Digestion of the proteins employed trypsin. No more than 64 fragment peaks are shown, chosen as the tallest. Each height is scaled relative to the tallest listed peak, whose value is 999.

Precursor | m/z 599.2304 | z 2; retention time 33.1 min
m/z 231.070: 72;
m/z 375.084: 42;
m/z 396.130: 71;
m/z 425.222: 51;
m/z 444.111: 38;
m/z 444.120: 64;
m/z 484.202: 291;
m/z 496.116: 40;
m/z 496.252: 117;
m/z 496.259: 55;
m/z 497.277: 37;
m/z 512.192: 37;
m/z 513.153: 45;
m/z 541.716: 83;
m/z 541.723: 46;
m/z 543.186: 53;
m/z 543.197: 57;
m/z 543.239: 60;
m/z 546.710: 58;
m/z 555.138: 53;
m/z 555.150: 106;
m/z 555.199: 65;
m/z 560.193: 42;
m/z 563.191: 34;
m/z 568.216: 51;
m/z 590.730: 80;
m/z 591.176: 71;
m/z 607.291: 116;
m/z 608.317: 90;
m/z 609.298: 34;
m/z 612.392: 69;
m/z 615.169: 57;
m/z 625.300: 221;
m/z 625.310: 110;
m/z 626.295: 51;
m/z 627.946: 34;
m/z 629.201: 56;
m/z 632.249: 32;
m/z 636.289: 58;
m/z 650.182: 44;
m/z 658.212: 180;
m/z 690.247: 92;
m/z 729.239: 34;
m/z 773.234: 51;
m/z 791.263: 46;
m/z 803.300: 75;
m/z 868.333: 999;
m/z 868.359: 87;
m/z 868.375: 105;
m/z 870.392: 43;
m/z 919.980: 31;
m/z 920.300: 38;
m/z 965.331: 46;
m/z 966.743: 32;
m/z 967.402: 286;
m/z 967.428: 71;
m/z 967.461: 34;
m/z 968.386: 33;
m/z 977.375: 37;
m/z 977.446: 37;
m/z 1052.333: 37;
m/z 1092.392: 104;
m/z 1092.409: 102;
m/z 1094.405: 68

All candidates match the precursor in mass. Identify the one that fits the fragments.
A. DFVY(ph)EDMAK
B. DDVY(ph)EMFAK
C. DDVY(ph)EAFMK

Option C. The number of matched b and y ions is 1 for A, 6 for B and 9 for C.

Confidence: very high, 99%
Labelled peaks: 425.22 -> y3, 444.12 -> internal-Y(ph)EA, 484.20 -> y7++, 496.26 -> y4, 541.72 -> y8++, 543.19 -> internal-VY(ph)EA, 555.15 -> b4-H2O, 607.29 -> y5-H2O, 625.30 -> y5, 773.23 -> b6, 868.33 -> y6, 920.30 -> b7, 967.40 -> y7